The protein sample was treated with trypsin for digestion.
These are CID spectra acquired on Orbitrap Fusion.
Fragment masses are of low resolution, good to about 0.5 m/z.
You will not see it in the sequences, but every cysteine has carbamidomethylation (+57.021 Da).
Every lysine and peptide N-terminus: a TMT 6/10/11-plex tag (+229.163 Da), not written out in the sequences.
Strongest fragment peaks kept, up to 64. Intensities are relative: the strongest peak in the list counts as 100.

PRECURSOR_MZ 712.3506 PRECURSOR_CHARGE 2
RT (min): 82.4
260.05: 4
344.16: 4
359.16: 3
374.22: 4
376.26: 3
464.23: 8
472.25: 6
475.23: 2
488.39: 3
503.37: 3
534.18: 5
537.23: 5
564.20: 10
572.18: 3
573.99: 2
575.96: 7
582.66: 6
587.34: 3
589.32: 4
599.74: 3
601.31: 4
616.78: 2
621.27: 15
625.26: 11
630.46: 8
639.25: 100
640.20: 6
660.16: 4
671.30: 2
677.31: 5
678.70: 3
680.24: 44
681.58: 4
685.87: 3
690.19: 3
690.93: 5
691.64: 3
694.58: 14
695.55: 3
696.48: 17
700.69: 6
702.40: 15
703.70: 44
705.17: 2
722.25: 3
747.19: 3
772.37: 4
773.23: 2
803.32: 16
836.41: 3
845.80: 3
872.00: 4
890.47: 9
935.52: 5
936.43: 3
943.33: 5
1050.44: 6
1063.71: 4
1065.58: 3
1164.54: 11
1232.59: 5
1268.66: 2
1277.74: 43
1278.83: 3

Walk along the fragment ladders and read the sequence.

The precursor is at m/z 712.3506, its charge is 2+, and its neutral mass is 1422.687 Da.

We read the y series from the C-terminus, starting from water plus a proton (19.018):
y2 260.05: +241.03 = a gap, perhaps L/I + Q
y3 374.22: +114.17 = N
y4 534.18: +159.96 = C(+57.02)
y5 621.27: +87.09 = S
y6 722.25: +100.98 = T
y? 1065.58: +343.33 = an unassigned stretch
The whole peptide (MH+) lies 358.11 above the last y ion, matching E with the terminal +229.16

b series (read from the N-terminus; start 1.007, a proton):
b1 359.16: +358.15 = E with the terminal +229.16
b2 488.39: +129.23 = E
b3 589.32: +100.93 = T
b4 702.40: +113.08 = L/I
b5 803.32: +100.92 = T
b6 890.47: +87.15 = S
b7 1050.44: +159.97 = C(+57.02)
b8 1164.54: +114.10 = N
b9 1277.74: +113.20 = L/I
What remains between the final b ion and the whole peptide (MH+, less water)? 127.94 = Q

For the matched peptide, EETLTSCNIQ, the calculated mass is 1422.686 Da. These steps cannot tell L from I.

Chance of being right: 0.99
Ion assignments: 703.70 prec-H2O++ | 1277.74 b_9 | 803.32 b_5 | 702.40 b_4 | 621.27 y_5 | 1164.54 b_8 | 890.47 b_6 | 1050.44 b_7 | 534.18 y_4 | 374.22 y_3 | 260.05 y_2 | 589.32 b_3 | 488.39 b_2 | 1065.58 y_9 | 1278.83 b_9 isotope | 359.16 b_1 | 722.25 y_6